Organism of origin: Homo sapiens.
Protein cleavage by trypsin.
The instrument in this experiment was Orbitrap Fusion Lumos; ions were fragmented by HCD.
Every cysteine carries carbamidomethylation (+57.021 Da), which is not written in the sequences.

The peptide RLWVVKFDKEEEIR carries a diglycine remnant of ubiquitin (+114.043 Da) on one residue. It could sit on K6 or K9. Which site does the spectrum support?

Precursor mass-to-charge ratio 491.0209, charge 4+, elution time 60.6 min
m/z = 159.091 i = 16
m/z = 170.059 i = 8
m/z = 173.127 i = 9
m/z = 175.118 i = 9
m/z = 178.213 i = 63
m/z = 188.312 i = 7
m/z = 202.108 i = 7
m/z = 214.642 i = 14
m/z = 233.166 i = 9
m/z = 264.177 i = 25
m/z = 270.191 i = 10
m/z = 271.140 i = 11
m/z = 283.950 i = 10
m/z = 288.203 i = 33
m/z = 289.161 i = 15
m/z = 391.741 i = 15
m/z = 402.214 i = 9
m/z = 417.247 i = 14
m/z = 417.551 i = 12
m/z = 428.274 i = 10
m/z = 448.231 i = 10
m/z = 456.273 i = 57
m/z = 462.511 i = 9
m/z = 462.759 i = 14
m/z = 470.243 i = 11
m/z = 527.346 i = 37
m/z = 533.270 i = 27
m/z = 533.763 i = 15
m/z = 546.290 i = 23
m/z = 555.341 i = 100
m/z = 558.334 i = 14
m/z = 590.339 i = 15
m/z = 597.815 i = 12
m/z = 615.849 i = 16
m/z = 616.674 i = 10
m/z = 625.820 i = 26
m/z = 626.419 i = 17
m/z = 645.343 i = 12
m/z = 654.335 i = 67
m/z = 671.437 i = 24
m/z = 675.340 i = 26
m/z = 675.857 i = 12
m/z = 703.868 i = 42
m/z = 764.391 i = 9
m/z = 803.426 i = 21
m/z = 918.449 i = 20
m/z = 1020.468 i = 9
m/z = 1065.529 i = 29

site: K6 | peptide: RLWVVK(gg)FDKEEEIR. What is seen for y8^2 at 533.270, y6 at 803.426 and y8 at 1065.529 fits K6 and does not fit K9.

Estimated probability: 0.99
Interpreted peaks:
175.118,y1
288.203,y2
417.247,y3
546.290,y4
675.340,y5
803.426,y6
402.214,y6^2
918.449,y7
1065.529,y8
533.270,y8^2
654.335,y9^2
703.868,y10^2
270.191,b2
456.273,b3
555.341,b4
428.274,a3
527.346,a4
159.091,immonium W